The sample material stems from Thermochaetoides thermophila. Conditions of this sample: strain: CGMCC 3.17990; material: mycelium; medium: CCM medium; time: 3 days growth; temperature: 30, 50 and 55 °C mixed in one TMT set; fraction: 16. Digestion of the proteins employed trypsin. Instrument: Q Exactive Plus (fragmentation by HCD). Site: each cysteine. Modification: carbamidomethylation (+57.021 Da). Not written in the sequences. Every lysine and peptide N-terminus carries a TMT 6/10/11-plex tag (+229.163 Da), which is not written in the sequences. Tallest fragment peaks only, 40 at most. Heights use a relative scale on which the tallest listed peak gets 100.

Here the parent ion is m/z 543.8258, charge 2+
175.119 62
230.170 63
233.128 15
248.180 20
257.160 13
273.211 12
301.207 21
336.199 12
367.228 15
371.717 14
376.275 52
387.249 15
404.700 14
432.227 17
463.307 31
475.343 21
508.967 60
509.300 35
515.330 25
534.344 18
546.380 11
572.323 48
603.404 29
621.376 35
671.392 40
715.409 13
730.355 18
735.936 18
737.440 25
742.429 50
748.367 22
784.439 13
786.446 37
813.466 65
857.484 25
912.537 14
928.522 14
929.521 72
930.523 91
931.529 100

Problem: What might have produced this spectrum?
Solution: AAAEVAAVR 0.99

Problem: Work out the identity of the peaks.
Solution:
mz,ion
175.12,y1
230.17,whole tag
257.16,y2-NH3
273.21,a1
301.21,b1
515.33,y5
572.32,b4
671.39,b5
715.41,y7
742.43,b6
786.45,y8
813.47,b7
912.54,b8

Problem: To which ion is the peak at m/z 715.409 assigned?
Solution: The ion y7 gives the peak at m/z 715.409; it corresponds to the last 7 residues (AEVAAVR), charge 1+.

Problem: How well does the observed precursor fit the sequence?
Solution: theoretical_mz=543.8271; error=-2.3 ppm.

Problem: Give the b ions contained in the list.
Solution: b1, b4, b5, b6, b7 and b8.